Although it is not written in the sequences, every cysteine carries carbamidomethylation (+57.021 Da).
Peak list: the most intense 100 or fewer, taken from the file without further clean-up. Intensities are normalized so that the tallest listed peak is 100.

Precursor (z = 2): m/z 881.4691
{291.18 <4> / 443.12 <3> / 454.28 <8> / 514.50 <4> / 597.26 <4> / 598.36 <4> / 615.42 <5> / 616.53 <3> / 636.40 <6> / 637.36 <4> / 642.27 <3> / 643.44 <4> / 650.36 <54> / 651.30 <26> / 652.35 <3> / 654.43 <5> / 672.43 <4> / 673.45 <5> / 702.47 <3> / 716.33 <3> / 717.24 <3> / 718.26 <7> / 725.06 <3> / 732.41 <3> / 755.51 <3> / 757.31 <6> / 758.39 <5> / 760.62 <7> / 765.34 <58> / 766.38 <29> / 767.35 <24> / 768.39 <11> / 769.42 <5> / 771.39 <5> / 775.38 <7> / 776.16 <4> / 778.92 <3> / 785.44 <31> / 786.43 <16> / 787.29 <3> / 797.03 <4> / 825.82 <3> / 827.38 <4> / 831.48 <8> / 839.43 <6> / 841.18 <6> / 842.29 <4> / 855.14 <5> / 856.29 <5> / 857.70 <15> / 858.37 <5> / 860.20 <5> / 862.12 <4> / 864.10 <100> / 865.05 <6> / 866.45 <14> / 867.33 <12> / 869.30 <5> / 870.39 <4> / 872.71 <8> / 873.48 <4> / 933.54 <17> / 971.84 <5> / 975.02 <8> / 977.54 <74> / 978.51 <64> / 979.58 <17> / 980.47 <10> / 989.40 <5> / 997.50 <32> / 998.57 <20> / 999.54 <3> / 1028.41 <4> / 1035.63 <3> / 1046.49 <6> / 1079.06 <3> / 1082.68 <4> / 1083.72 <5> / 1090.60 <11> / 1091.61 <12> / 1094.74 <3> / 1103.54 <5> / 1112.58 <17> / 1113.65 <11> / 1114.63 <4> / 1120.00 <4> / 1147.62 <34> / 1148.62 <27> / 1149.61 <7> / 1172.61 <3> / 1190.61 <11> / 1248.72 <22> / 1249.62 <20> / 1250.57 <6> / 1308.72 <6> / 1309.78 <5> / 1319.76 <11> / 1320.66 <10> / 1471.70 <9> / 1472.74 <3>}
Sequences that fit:
1. EIAEATGIVLDPVYSGK | very high, 99%
Chemical formula: C79H128N18O27 | Precursor error: +2.3 ppm | Share of listed intensity explained: 50% | Precursor neutral mass: 1760.924 Da | Residues whose order the peaks leave open: E1-E4, V9-L10, P12-V13, S15-K17
Ions assigned:
y_3+: 291.18
b_4+: 443.12
y_4+: 454.28
b_6-H2O+: 597.26
b_6+: 615.42
y_6+: 650.36
y_6+ iso1: 651.30
b_7+: 672.43
y_7+: 765.34
y_7+ iso1: 766.38
b_8+: 785.44
b_8+ iso1: 786.43
b_9-H2O+: 866.45
y_9+: 977.54
b_10+: 997.50
b_10+ iso1: 998.57
y_10+: 1090.60
b_11+: 1112.58
b_11+ iso1: 1113.65
y_11+: 1147.62
y_11+ iso1: 1148.62
y_12+: 1248.72
y_12+ iso1: 1249.62
b_13+: 1308.72
b_13+ iso1: 1309.78
y_13+: 1319.76
y_13+ iso1: 1320.66
b_14+: 1471.70
b_14+ iso1: 1472.74

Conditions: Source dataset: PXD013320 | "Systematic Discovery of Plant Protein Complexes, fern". The biological material was derived from Ceratopteris richardii. Conditions of this sample: run type: fraction series; material: frond extract; extract: native extract, size exclusion chromatography. Proteins were proteolysed with trypsin. Instrument | Orbitrap Fusion. Fragment masses are of low resolution, good to about 0.5 m/z.